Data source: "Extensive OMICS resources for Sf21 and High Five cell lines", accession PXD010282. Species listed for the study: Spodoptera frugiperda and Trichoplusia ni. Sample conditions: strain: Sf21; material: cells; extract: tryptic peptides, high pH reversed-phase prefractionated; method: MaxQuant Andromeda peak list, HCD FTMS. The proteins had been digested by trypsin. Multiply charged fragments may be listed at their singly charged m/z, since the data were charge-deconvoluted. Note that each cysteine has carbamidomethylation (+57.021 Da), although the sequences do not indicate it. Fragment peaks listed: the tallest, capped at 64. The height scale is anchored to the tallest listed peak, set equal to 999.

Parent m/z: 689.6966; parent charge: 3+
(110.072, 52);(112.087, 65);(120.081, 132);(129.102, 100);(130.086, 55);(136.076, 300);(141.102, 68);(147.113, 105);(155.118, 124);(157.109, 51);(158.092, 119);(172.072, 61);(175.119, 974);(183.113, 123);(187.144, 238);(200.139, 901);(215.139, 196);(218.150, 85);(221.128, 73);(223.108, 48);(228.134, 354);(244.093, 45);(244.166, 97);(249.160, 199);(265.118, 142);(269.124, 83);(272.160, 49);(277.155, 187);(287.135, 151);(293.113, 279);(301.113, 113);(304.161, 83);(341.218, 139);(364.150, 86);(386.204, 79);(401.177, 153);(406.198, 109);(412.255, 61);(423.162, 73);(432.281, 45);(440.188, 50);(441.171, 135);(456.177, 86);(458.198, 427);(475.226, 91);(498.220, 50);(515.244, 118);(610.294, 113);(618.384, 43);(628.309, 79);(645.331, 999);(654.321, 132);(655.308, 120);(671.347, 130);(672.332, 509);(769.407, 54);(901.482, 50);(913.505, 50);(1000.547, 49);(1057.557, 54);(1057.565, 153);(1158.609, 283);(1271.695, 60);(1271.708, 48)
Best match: NILYEYLTGSGTHSVTLAK
Estimated confidence: secure
Elemental formula: C93H147N23O30; Theoretical neutral mass: 2066.0684 Da; Precursor error: -0.2 ppm; Bond coverage: 11 of 18
Marked peaks: 200.139 (a2), 228.134 (b2), 136.076 (imm Y), 1158.609 (y12), 1057.565 (y11), 341.218 (b3), 406.198 (LYE internal), 147.113 (y1), 129.102 (y1-H2O), 456.177 (YEY internal), 218.150 (y2), 1271.695 (y13), 130.086 (y1-NH3), 110.072 (imm H), 913.505 (y9), 272.160 (LTG internal), 1000.547 (y10), 432.281 (y4), 618.384 (y6)